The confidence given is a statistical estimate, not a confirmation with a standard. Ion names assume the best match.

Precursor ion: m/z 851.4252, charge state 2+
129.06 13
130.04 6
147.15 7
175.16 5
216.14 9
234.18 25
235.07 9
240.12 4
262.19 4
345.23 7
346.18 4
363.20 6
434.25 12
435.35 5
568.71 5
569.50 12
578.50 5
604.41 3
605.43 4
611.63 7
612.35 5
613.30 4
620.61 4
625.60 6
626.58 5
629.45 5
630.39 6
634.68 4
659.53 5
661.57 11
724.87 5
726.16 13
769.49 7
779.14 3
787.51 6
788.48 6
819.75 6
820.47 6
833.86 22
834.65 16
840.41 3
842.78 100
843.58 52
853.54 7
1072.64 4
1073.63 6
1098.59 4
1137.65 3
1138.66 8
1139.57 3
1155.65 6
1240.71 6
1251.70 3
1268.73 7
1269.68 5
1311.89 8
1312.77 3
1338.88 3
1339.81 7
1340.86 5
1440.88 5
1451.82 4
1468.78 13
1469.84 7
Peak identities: 147.15 is y(1) +K; 234.18 is y(2) +S; 363.20 is y(3) +E; 434.25 is y(4) +A; 604.41 is y(6) +GL; 1072.64 is y(12); 787.51 is y(16)^2; 630.39 is b(5); 1098.59 is b(11); 1155.65 is b(12) +G; 1268.73 is b(13) +L; 1339.81 is b(14) +A; 1468.78 is b(15) +E; 129.06 is y(1)-18; 216.14 is y(2)-18; 345.23 is y(3)-18; 240.12 is b(2)-18; 612.35 is b(5)-18; 1137.65 is b(12)-18; 1138.66 is b(12)-17; 569.50 is b(12)-18^2; 1251.70 is b(13)-17; 661.57 is b(14)-18^2; 1451.82 is b(15)-17; 726.16 is b(15)-18^2; 1240.71 is a(13); 842.78 is prec-18^2; 435.35 is y(4) M+1; 1139.57 is b(12)-17 M+1; 1269.68 is b(13) M+1; 1340.86 is b(14) M+1; 1469.84 is b(15) M+1
Rank 1: QQ[Deamidated]ESRPGVSGAGLAESK
How sure: toss-up, 50%
Lower-ranked matches: Q[Deamidated]QESRPGVSGAGLAESK - long shot, 35%
Protein's organism: Toxoplasma gondii
Measured neutral mass: 1700.836 Da

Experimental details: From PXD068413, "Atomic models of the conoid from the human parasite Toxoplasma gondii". The material is from Toxoplasma gondii. Protease: trypsin. Spectra were acquired on Orbitrap Eclipse. Low-resolution MS/MS; allow 0.5 m/z on fragment masses.